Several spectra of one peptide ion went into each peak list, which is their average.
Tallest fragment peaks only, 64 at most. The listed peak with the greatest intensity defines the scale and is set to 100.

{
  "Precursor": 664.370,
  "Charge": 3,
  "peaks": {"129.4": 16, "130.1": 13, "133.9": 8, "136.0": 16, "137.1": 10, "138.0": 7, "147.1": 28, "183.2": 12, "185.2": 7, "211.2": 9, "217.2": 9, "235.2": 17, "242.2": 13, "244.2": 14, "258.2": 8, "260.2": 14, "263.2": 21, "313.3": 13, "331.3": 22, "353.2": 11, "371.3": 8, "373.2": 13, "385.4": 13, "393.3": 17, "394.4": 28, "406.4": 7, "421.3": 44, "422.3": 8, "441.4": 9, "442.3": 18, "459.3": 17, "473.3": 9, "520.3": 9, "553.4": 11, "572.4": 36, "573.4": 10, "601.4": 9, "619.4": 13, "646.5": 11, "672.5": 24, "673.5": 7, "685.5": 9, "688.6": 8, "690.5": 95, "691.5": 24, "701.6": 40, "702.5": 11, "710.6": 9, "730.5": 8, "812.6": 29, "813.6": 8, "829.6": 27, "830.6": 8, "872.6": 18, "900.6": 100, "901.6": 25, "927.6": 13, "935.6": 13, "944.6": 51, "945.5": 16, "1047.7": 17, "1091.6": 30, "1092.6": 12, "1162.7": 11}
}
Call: AVLHPTAPLFDQELQALK
Conf.: 99%
Calculated monoisotopic mass: 1990.0888 Da
Matched intensity: 71%
Backbone bonds with an ion: 13 of 17
Residues whose order the peaks leave open: A1-H4, P5-T6
Assigned peaks: b9 at 900.6, b7 at 690.5, y8 at 944.6, b4 at 421.3, y6 at 701.6, y5 at 572.4, y9 at 1091.6, b8 2+ at 394.4, y1 at 147.1, y7 at 829.6, b9 isotope at 901.6, b7 isotope at 691.5, b7-H2O at 672.5, y3 at 331.3, b10 at 1047.7, y4 at 459.3, a4 at 393.3, y8 isotope at 945.5, y2 at 260.2, y8-NH3 at 927.6, y3-H2O at 313.3, b6 at 619.4, y1-NH3 at 130.1, y2-H2O at 242.2, y9 isotope at 1092.6, b11 at 1162.7, y6 isotope at 702.5, y5 isotope at 573.4, b13 2+ at 710.6, b4 2+ at 211.2, y4-H2O at 441.4, b6-H2O at 601.4, y7 isotope at 830.6, b4 isotope at 422.3, b7-H2O isotope at 673.5, y7-H2O 2+ at 406.4

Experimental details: The sample under study is from Zea mays. Fragmented using HCD. Expect fragment mass errors of up to 0.5 m/z.